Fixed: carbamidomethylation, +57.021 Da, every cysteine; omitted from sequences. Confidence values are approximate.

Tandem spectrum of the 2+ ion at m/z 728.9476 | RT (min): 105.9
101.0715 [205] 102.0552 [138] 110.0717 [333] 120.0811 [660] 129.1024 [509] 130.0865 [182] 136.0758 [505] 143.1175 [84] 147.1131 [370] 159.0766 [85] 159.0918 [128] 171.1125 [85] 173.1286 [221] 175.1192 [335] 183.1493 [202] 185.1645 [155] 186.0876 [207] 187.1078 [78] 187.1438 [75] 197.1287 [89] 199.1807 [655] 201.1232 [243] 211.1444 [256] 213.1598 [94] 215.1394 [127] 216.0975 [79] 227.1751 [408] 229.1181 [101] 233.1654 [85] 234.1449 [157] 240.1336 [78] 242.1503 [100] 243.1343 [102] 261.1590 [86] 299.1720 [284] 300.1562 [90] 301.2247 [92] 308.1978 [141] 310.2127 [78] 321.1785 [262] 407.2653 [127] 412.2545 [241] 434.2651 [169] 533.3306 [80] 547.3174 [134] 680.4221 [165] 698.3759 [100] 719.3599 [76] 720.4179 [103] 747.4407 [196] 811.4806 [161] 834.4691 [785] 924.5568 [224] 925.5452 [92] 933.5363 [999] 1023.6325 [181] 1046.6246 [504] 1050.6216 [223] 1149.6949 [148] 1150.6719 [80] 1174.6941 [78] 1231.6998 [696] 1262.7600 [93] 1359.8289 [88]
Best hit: PPLVYQLLVLSSK
Conf.: near certain
Formula: C70H117N15O18 | Explained intensity: 29% | Bond coverage: 10 of 12 | From protein: Fanconi anemia group I protein (FANCI, Q9NVI1) | Protein's organism: Homo sapiens | Neutral mass: 1455.881 Da
Fragment assignments:
101.0715 [205](immonium Q) 102.0552 [138](none) 110.0717 [333](none) 120.0811 [660](none) 129.1024 [509](y1-H2O) 130.0865 [182](y1-NH3) 136.0758 [505](immonium Y) 143.1175 [84](none) 147.1131 [370](y1) 159.0766 [85](none) 159.0918 [128](none) 171.1125 [85](none) 173.1286 [221](none) 175.1192 [335](none) 183.1493 [202](none) 185.1645 [155](none) 186.0876 [207](none) 187.1078 [78](none) 187.1438 [75](none) 197.1287 [89](none) 199.1807 [655](none) 201.1232 [243](none) 211.1444 [256](none) 213.1598 [94](none) 215.1394 [127](none) 216.0975 [79](none) 227.1751 [408](none) 229.1181 [101](none) 233.1654 [85](none) 234.1449 [157](y2) 240.1336 [78](none) 242.1503 [100](none) 243.1343 [102](none) 261.1590 [86](none) 299.1720 [284](none) 300.1562 [90](none) 301.2247 [92](none) 308.1978 [141](b3) 310.2127 [78](int. PLV) 321.1785 [262](y3) 407.2653 [127](b4) 412.2545 [241](none) 434.2651 [169](y4) 533.3306 [80](y5) 547.3174 [134](none) 680.4221 [165](y12++) 698.3759 [100](none) 719.3599 [76](none) 720.4179 [103](none) 747.4407 [196](none) 811.4806 [161](b7) 834.4691 [785](none) 924.5568 [224](b8) 925.5452 [92](none) 933.5363 [999](none) 1023.6325 [181](b9) 1046.6246 [504](none) 1050.6216 [223](y9) 1149.6949 [148](y10) 1150.6719 [80](none) 1174.6941 [78](none) 1231.6998 [696](none) 1262.7600 [93](y11) 1359.8289 [88](y12)

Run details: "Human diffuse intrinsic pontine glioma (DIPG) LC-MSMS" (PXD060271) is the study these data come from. This one is from Homo sapiens. The study examines how H3.3K27M oncohistones drive CREB5/ID1 expression to sustain stem-like states in diffuse intrinsic pontine glioma (DIPG) cells, and how CREB5 works with the chromatin remodeler BRG1. This dataset is an anti-Flag immunoprecipitation mass spectrometry experiment in DIPG cells, comparing a Flag-tagged bait with an empty vector control. Digestion of the proteins employed trypsin. MS/MS on Q Exactive HF, fragmentation by HCD.